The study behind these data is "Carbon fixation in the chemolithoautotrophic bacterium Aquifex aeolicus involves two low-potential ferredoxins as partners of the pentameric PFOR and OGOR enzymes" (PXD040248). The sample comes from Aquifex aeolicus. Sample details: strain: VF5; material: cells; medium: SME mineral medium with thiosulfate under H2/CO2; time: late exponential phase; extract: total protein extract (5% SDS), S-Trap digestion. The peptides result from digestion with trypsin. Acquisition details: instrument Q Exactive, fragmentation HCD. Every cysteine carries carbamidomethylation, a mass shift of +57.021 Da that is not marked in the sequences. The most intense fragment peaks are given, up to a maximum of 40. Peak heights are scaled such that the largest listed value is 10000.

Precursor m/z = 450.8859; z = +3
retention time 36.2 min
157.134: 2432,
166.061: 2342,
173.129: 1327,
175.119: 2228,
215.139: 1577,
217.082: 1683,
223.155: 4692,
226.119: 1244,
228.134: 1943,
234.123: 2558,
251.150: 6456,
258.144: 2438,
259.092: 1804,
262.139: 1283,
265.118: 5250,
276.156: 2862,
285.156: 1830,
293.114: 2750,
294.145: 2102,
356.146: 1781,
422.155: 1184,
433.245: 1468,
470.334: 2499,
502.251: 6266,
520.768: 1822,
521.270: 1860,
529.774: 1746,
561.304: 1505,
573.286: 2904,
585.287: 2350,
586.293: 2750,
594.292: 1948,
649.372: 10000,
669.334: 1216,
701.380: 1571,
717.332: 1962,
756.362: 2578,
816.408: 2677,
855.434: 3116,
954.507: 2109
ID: YEEIDKAPEEK
Confidence: firm, 99%
Error: +0.6 ppm
Explained intensity: 38%
Bonds covered: 8 of 10
Protein: Elongation factor Tu (tufA, O66429)
Organism: Aquifex aeolicus
Residues whose order the peaks leave open: P8-E9, E10-K11
Peak annotations:
m/z 258.144: y2-18
m/z 265.118: a2
m/z 276.156: y2
m/z 293.114: b2
m/z 356.146: internal-PEE
m/z 422.155: b3
m/z 502.251: y4
m/z 520.768: y9-18^2
m/z 521.270: y9-18^2 iso1
m/z 529.774: y9^2
m/z 573.286: y5
m/z 585.287: y10-18^2
m/z 594.292: y10^2
m/z 701.380: y6
m/z 816.408: y7
Likely also present: LGGAVVVSSHSPNK (3+), giving b3 228.134, y6 669.334, y7 756.362, y8 855.434